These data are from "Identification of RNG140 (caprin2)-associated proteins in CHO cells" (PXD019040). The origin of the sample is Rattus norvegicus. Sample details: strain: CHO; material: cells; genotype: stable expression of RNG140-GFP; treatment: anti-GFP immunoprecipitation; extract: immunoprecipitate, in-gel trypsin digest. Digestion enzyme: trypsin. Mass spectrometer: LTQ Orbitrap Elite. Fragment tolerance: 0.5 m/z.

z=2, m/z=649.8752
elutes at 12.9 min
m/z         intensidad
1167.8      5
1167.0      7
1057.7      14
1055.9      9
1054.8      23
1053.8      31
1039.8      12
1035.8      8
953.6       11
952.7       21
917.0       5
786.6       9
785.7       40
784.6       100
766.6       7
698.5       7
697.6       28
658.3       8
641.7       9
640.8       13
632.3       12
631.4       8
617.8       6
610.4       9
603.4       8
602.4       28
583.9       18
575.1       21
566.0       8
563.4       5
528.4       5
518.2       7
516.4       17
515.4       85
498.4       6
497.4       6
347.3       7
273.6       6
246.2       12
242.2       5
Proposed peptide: none found
Precursor neutral mass: 1297.736 Da